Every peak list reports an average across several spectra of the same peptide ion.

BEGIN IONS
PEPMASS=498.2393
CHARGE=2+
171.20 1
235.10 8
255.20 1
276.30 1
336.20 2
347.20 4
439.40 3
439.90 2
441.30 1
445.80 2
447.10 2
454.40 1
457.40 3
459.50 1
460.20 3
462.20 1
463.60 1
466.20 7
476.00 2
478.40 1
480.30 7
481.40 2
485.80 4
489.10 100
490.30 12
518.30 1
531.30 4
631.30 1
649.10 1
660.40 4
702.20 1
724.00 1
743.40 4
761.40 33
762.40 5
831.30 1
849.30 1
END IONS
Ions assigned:
ion	m/z
b2	235.10
b3	336.20
y3	347.20
b4-H2O	447.10
y4	460.20
precursor-H2O++	489.10
y5	531.30
y6	660.40
y7-H2O	743.40
y7	761.40
y7 isotope	762.40
Proposed sequence: SM[Oxidation]TEALAEK
Estimated confidence: 99%
Next best: n/a
Modified residues: oxidation on M2; Chemical formula: C40H70N10O17S; Source protein: Transcription initiation factor IIA subunit 2 (toa2, O74948); Stretches of unproven order: S1-M2, A7-K9

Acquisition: The sample was taken from Schizosaccharomyces pombe. Frag. method: CID. The fragment scans are low resolution (about ±0.5 m/z).